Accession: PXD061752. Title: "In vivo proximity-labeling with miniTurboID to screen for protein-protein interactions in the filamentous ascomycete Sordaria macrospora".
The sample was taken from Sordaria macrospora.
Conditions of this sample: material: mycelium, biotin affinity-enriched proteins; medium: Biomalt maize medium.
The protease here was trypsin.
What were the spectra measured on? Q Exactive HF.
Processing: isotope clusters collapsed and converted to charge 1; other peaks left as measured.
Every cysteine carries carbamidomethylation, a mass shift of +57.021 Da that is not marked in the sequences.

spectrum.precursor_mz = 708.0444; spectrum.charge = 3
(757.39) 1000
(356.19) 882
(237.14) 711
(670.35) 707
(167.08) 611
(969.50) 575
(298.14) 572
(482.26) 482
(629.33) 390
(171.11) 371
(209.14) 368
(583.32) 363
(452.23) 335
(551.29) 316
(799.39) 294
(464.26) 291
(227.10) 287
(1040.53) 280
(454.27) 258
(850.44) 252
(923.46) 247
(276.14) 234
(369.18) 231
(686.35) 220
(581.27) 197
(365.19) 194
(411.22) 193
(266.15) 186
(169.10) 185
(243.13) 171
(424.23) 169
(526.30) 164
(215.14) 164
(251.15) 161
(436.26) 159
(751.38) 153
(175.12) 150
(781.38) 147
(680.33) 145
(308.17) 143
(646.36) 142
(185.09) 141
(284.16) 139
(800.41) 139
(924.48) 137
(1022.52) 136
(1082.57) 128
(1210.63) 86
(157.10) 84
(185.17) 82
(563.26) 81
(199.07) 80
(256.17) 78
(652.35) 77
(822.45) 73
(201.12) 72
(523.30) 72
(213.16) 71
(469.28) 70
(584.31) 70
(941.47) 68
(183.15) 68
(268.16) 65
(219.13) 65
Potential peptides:
  APEALFQPSVLGLESGGIHVT (prob. 99%)
Formula: C96H152N24O30; Calculated mass: 2121.1106 Da; Error: +0.4 ppm; Cleavages seen: 17 of 20; Neutral mass: 2121.111 Da; Termini: one end was not made by the enzyme
Identified fragments:
157.10 → int. PS-CO
167.08 → int. PS-H2O
169.10 → b2
171.11 → int. LG
185.09 → int. PS
185.17 → int. VL-CO
201.12 → y2-H2O
209.14 → int. HV-CO
213.16 → int. VL
215.14 → int. LE-CO
219.13 → y2
227.10 → int. PE
237.14 → int. HV
243.13 → int. LE
251.15 → int. IH
266.15 → int. PSV-H2O
276.14 → int. FQ
284.16 → int. PSV
298.14 → b3
308.17 → int. GIH
356.19 → y3
365.19 → int. GGIH
369.18 → b4
411.22 → int. PEAL
454.27 → a5
469.28 → y4
482.26 → b5
526.30 → y5
583.32 → y6
629.33 → b6
652.35 → y7-H2O
670.35 → y7
686.35 → int. PEALFQ
757.39 → b7
781.38 → y8-H2O
799.39 → y8
923.46 → b9-H2O
941.47 → b9
969.50 → y10
1022.52 → b10-H2O
1040.53 → b10
1082.57 → y11
1210.63 → b12